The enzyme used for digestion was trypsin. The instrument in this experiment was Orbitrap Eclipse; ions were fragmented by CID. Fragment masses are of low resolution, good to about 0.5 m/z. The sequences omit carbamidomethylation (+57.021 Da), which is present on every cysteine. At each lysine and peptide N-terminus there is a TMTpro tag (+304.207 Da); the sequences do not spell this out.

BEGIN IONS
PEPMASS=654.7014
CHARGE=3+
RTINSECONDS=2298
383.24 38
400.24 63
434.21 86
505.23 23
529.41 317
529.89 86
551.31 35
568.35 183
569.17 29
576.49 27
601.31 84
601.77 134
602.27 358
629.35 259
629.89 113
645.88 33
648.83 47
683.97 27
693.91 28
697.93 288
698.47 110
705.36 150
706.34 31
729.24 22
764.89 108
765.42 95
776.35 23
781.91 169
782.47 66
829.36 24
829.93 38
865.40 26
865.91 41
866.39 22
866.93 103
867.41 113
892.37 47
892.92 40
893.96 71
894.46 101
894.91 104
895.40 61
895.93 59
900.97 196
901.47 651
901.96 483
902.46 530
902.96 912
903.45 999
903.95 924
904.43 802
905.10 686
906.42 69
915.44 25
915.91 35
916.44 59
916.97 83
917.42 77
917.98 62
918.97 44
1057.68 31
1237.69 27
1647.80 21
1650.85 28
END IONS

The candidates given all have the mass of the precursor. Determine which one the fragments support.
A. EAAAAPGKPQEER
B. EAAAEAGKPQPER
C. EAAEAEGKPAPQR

Answer: C
Match counts for b and y ions: 9 for A, 13 for B and 17 for C.

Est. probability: 0.99
Annotated peaks:
y3-NH3+: 383.24
y3+: 400.24
b1+: 434.21
b2+: 505.23
y7++: 529.41
y5-NH3+: 551.31
y5+: 568.35
y5+ isotope: 569.17
b3+: 576.49
y9++: 629.35
prec-H2O+++: 648.83
y10++: 693.91
b8++: 697.93
b4+: 705.36
b4+ isotope: 706.34
y12++: 764.89
b5+: 776.35
b10++: 781.91
b12++: 894.91
y7+: 1057.68